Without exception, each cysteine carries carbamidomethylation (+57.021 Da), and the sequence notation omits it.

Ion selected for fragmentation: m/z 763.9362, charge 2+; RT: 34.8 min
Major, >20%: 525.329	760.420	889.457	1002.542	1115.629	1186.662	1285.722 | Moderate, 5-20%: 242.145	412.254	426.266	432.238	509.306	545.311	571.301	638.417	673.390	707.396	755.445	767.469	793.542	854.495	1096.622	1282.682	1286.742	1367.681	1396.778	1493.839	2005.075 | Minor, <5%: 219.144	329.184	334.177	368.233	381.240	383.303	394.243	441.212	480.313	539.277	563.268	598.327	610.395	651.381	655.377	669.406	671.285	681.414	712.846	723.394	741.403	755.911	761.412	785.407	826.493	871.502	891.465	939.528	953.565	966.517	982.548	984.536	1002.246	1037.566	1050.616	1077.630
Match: IQVALLESQLVDAK
Conf.: 99%
Mods: none
Elemental formula: C68H119N17O22
Monoisotopic mass: 1525.8716 Da
Precursor error: -9.0 ppm
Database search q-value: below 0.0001
Protein: Kinesin motor domain-containing protein (PDIGIT_LOCUS701, A0A9W4XDF8)
Species: Periconia digitata
Precursor neutral mass: 1525.858 Da
Peak labels:
394.24	b4-H2O
412.25	b4
432.24	y4
638.42	b6
655.38	y6-H2O
673.39	y6
707.40	y13(2+)
760.42	y7
767.47	b7
854.50	b8
889.46	y8
982.55	b9
984.54	y9-H2O
1002.54	y9
1077.63	b10-H2O
1115.63	y10
1186.66	y11
1285.72	y12
1396.78	y13-NH3

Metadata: Source species: Periconia digitata. Experimental condition: strain: Y3 (CNCM I-4278); material: mycelium. Digestion of the proteins employed trypsin. Spectrometer: timsTOF Pro.